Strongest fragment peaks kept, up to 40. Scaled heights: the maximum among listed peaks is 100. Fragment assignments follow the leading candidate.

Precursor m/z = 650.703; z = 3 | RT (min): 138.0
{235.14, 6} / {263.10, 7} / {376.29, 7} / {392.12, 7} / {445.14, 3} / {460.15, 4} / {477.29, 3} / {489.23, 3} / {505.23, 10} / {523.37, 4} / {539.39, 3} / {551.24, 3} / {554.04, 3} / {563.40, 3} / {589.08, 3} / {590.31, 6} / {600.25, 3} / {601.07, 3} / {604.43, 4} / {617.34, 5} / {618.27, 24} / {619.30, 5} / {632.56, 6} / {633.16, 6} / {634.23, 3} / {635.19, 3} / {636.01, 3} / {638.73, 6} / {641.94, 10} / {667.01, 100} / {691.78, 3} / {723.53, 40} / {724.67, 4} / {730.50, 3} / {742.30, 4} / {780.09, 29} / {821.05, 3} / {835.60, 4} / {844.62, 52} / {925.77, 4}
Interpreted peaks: 235.14 is a2, 263.10 is b2, 376.29 is y1, 392.12 is b3, 505.23 is b4, 523.37 is y2, 590.31 is a5, 618.27 is b5 or y8++, 667.01 is y9++, 723.53 is y10++, 780.09 is y11++, 844.62 is y12++
Peptide call: VYEILPTFDVLHFK(tmt), almost certain, 99%
Modified residues: a TMT 6/10/11-plex tag on K14
Chemical formula: C93[13C]4H145N18[15N]O23
Monoisotopic mass: 1949.0865 Da
Share of listed intensity explained: 73%
Backbone bonds with an ion: 6 of 13
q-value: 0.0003
Source protein: Pannexin-1 (PANX1, Q96RD7)
Residues: 308-321
Organism: Homo sapiens
Residues whose order the peaks leave open: V1-Y2, P6-H12

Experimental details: Sample species: Homo sapiens. Conditions of this sample: strain: SH-SY5Y; material: cell lysate; extract: streptavidin enrichment of probe-labelled proteins. The proteins were cleaved with trypsin. Instrument = Orbitrap Fusion Lumos; fragmentation = CID. Fragment masses are of low resolution, good to about 0.5 m/z.